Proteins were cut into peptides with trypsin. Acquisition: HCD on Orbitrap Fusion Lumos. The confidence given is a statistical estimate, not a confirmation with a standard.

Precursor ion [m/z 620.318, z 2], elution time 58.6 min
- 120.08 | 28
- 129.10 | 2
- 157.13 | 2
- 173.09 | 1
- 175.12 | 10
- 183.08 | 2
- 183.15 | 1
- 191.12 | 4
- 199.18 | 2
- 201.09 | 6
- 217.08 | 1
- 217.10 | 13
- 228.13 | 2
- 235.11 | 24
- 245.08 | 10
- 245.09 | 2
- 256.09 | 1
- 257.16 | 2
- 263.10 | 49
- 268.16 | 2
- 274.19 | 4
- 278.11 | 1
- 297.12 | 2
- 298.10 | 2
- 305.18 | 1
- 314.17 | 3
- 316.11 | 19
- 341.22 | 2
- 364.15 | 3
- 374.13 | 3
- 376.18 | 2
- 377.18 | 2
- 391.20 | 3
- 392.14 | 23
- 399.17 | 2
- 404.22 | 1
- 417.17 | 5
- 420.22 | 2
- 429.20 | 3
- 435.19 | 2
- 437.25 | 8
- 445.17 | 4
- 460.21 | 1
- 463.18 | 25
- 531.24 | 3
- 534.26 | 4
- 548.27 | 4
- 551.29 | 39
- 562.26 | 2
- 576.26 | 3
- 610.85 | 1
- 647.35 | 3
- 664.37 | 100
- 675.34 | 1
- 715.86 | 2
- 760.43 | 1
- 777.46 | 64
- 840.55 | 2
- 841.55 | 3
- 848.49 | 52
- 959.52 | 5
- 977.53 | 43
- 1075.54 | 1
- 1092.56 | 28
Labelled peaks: y1+ +R (175.12), y2+ +V (274.19), y3+ +Y (437.25), y4+ +N (551.29), y5+ +I (664.37), y6+ +I (777.46), y7+ +A (848.49), y8+ +E (977.53), y9+ +D (1092.56), b2+ +FD (263.10), b3+ +E (392.14), b4+ +A (463.18), b5+ +I (576.26), y2-NH3+ (257.16), y3-NH3+ (420.22), y4-NH3+ (534.26), y5-NH3+ (647.35), y6-NH3+ (760.43), y8-H2O+ (959.52), y9-NH3+ (1075.54), b2-H2O+ (245.09), b3-H2O+ (374.13), b4-H2O+ (445.17), a2+ (235.11), a3+ (364.15), a4+ (435.19), a5+ (548.27), internal EA-CO (173.09), internal EA-H2O (183.08), internal EA (201.09), internal DE-CO (217.08), internal IN (228.13), internal DE (245.08), internal NY (278.11), internal DEA-H2O (298.10), internal EAI (314.17), internal DEA (316.11), internal IIN (341.22), internal NYV (377.18), internal INY (391.20), internal DEAI (429.20), immonium F (120.08)
Putative peptide: FDEAIINYVR (prob. 0.99)
Modifications: none; Intensity explained: 91%; Bond coverage: 9 of 9; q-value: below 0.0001; Stretches of unproven order: none